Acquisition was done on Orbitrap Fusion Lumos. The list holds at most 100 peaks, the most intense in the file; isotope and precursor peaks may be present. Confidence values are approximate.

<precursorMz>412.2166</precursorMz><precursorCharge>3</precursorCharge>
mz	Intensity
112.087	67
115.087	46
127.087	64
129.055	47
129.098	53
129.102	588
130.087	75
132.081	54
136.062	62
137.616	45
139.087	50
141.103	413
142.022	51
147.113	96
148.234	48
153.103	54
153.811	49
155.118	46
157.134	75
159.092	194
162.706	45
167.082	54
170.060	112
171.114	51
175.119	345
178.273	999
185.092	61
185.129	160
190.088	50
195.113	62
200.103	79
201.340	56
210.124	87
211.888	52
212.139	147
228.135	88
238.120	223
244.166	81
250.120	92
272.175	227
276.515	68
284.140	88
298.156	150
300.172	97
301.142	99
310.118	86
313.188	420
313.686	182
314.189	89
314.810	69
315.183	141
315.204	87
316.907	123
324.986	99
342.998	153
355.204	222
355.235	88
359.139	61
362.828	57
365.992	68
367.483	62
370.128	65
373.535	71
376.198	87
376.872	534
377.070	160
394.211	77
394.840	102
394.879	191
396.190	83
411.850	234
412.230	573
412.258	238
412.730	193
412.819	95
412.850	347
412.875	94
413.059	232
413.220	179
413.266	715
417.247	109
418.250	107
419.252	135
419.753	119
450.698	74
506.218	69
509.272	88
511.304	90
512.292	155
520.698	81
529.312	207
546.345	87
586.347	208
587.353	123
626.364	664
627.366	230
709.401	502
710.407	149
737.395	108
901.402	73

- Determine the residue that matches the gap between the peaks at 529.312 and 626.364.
  gap=97.052; residue=proline (P); residue mass=97.053

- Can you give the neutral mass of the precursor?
  The expression (m/z − 1.00728) × 3 evaluates to 1233.628 Da.

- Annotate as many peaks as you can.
  147.113 y1 +K | 529.312 y4 +PRE | 626.364 y5 +P | 313.686 y5++ | 300.172 b2 +LW | 129.102 y1-H2O | 130.087 y1-NH3 | 709.401 y6-H3PO4 | 355.204 y6-H3PO4++ | 419.252 y7-H3PO4++ | 511.304 b4-H3PO4 | 272.175 a2 | 112.087 imm R-NH3 | 159.092 imm W | 314.189 y5++ isotope | 419.753 y7-H3PO4++ isotope | 627.366 y5 isotope | 710.407 y6-H3PO4 isotope

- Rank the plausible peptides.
    LWKT(+79.97)PPREK | secure, 99%

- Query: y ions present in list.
  y1, y4 and y5.

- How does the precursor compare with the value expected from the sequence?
  The calculated m/z equals 412.2163; accordingly, the error equals +0.7 ppm.

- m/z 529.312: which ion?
  Assignment for m/z 529.312: y4, i.e. the last 4 residues (PREK), charge 1+.